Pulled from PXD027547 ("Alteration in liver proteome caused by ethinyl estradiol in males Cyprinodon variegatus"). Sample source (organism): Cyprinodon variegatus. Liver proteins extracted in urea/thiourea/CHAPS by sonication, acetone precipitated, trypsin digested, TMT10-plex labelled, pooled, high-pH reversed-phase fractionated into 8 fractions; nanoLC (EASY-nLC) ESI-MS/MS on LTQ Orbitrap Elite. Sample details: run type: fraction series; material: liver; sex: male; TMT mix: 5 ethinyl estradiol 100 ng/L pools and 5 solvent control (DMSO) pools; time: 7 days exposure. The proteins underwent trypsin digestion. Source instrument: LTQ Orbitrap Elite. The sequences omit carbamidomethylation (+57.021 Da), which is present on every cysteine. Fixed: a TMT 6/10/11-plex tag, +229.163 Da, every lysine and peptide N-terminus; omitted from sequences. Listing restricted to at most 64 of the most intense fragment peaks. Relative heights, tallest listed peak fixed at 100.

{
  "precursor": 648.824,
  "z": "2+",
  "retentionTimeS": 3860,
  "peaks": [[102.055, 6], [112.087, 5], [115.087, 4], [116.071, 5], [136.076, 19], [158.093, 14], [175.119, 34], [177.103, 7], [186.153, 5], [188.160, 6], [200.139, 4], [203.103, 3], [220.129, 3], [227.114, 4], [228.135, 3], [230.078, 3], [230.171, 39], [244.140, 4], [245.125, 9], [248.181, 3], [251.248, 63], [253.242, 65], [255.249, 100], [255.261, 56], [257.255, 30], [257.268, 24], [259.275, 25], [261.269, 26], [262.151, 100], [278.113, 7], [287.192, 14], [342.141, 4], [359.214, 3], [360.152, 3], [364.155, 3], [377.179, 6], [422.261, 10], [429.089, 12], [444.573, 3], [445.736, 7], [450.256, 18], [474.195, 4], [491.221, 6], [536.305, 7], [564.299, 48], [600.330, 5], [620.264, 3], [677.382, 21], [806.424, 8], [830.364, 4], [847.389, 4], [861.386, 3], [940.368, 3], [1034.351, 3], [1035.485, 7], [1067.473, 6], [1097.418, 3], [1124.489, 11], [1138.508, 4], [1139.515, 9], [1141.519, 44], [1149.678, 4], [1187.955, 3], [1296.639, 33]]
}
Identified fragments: 175.12 y_1, 262.15 y_2, 377.18 y_3, 491.22 y_4, 620.26 y_5, 847.39 y_7, 287.19 b_1, 450.26 b_2, 564.30 b_3, 677.38 b_4, 806.42 b_5, 158.09 y_1-17, 244.14 y_2-18, 245.13 y_2-17, 360.15 y_3-17, 474.20 y_4-17, 830.36 y_7-17, 422.26 a_2, 536.31 a_3, 1296.64 prec, 102.06 E immonium, 112.09 R-17 immonium, 136.08 Y immonium, 230.17 cleaved tag
Putative IDs:
- GYNLENDSR: firm, 99%
Mods: only the fixed ones
Share of listed intensity explained: 42%
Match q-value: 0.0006
Organism: Cyprinodon variegatus
Observed mass: 1295.633 Da
Stretches of unproven order: none